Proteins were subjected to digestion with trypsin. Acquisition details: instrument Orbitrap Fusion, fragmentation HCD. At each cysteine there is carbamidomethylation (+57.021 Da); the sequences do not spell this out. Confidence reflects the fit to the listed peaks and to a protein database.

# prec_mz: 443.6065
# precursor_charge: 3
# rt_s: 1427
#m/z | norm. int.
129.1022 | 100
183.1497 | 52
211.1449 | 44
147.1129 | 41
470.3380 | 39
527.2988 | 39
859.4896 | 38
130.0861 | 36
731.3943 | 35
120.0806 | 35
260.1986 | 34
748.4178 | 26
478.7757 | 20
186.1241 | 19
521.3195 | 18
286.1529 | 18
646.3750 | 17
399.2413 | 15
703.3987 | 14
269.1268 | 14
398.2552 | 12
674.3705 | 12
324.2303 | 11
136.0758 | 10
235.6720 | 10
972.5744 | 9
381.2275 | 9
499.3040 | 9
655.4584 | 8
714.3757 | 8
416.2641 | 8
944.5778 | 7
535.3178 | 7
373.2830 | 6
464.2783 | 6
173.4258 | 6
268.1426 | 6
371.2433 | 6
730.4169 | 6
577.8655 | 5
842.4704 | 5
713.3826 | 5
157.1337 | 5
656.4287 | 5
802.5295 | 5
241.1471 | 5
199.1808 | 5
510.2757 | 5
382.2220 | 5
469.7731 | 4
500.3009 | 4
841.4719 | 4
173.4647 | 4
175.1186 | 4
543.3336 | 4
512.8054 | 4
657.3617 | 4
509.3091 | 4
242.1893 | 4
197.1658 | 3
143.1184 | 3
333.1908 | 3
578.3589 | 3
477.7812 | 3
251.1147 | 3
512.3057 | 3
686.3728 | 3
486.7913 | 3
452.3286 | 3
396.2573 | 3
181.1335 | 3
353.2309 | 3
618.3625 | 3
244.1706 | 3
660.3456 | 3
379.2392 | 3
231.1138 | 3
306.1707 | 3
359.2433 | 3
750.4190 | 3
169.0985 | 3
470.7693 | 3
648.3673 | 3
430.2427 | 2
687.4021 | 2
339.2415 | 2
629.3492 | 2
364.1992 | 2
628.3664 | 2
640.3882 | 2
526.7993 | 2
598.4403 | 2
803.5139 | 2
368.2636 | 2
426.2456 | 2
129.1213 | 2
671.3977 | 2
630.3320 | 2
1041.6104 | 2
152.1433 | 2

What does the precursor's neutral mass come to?
M = (m/z − 1.00728) × 3 = 1327.798 Da.

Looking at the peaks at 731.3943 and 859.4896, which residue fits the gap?
Peak-to-peak difference 128.0953; matches lysine (K), residue mass 128.0950.

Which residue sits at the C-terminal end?
Lysine, symbol K.

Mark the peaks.
147.1129 = y(1), 260.1986 = y(2), 373.2830 = y(3), 470.3380 = y(4), 235.6720 = y(4)++, 598.4403 = y(5), 655.4584 = y(6), 802.5295 = y(7), 286.1529 = b(2), 399.2413 = b(3), 527.2988 = b(4), 674.3705 = b(5), 731.3943 = b(6), 859.4896 = b(7), 430.2427 = b(7)++, 478.7757 = b(8)++, 535.3178 = b(9)++, 129.1022 = y(1)-H2O, 130.0861 = y(1)-NH3, 242.1893 = y(2)-H2O, 452.3286 = y(4)-H2O, 268.1426 = b(2)-H2O, 269.1268 = b(2)-NH3, 381.2275 = b(3)-H2O, 510.2757 = b(4)-NH3, 713.3826 = b(6)-H2O, 714.3757 = b(6)-NH3, 841.4719 = b(7)-H2O, 842.4704 = b(7)-NH3, 469.7731 = b(8)-H2O++, 526.7993 = b(9)-NH3++, 371.2433 = a(3), 499.3040 = a(4), 646.3750 = a(5), 703.3987 = a(6), 183.1497 = internal PI-CO, 186.1241 = internal GK, 211.1449 = internal PI, 324.2303 = internal PII, 339.2415 = internal KPI, 398.2552 = internal RIQ, 120.0806 = Imm-F

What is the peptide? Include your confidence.
ERIQFGKPIIK
Assignment confidence: near certain
Next best: none